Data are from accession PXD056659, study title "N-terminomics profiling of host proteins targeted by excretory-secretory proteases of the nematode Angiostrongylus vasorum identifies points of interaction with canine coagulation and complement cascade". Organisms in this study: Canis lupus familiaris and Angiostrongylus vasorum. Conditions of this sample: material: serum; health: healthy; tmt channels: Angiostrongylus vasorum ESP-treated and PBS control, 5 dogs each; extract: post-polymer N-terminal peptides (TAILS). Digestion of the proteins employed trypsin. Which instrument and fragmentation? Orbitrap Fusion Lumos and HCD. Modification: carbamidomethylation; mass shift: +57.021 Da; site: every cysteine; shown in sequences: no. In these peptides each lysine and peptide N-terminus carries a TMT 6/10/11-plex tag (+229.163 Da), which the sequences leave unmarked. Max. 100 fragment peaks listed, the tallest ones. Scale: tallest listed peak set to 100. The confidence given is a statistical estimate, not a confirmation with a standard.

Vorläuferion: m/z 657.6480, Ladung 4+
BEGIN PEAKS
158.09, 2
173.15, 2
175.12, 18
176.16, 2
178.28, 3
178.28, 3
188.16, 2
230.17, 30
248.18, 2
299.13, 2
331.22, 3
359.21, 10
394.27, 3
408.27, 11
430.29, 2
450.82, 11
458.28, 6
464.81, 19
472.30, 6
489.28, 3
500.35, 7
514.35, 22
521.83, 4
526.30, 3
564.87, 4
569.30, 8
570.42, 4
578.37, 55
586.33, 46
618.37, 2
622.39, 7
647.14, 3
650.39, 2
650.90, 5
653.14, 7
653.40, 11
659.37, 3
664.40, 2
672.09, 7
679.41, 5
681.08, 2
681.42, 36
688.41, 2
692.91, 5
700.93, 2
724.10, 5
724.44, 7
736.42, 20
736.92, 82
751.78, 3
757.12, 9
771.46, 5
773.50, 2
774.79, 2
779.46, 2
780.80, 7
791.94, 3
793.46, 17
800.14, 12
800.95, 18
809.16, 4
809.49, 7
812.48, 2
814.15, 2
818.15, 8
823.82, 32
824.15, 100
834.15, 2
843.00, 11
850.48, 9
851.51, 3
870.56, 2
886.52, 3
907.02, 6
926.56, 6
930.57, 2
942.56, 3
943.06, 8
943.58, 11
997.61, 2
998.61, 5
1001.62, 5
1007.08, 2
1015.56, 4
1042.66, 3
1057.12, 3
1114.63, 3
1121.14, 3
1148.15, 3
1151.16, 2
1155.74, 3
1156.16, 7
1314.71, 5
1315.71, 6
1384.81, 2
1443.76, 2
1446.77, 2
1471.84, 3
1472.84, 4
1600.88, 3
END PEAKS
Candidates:
- EVKLVESGGDLVKPGGSLR, 0.50
- EVKLVESGGDLVKPGGSIR, 0.50
I/L variants: identical fragment masses.
Observed mass: 2626.563 Da
Peak identities, assuming the first:
y1-NH3	158.09
y1	175.12
tag ion	230.17
PGGS internal	299.13
a1	331.22
b1	359.21
b3++	408.27
a2	430.29
b2	458.28
b4++	464.81
y7++	472.30
y5	489.28
b5++	514.35
y8++	521.83
y6-NH3	569.30
VKL internal	570.42
y9++	578.37
y6	586.33
b7++	622.39
b8++	650.90
prec-H2O++++	653.14
prec-NH3++++	653.40
y11++	664.40
b9++	679.41
b13+++	681.42
y12++	692.91
y17+++	724.10
y17+++ iso1	724.44
y13++	736.42
b10++	736.92
b16+++	751.78
y18+++	757.12
b17+++	780.80
y14-H2O++	791.94
b11++	793.46
y14++	800.95
b12++	843.00
y15++	850.48
y16++	907.02
y7-NH3	926.56
y7	943.58
y8	1042.66
y9	1155.74
y12	1384.81
y13	1471.84
b10	1472.84
y14	1600.88